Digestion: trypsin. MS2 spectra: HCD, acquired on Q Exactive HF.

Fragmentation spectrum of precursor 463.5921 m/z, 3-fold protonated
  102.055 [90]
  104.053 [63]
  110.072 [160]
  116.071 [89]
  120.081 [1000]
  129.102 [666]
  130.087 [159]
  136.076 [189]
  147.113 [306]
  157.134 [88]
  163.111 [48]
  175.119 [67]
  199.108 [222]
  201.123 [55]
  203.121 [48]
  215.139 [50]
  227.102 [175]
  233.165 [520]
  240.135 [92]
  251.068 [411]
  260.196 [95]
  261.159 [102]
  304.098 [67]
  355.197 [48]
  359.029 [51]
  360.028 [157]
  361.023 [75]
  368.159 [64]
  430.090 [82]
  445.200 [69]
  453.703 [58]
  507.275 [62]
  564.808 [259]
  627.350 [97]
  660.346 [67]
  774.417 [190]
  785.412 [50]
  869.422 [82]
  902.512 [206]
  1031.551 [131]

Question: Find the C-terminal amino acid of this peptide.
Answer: Lysine, K.

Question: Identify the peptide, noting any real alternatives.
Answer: IFPEKFYGFIK
Est. probability: 99%

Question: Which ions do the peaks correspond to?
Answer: 102.055: immonium E, 120.081: immonium F, 129.102: y1-H2O, 130.087: y1-NH3, 136.076: immonium Y, 147.113: y1, 199.108: internal PE-CO, 227.102: internal PE, 233.165: a2, 260.196: y2, 261.159: b2, 355.197: internal PEK, 368.159: internal FYG, 507.275: y8-H2O++, 564.808: y9++, 627.350: y5, 774.417: y6, 902.512: y7, 1031.551: y8

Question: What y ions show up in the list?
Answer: y1, y2, y5, y6, y7, y8 and y9.

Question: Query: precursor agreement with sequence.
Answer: The computed m/z is 463.5919; the error is therefore +0.3 ppm.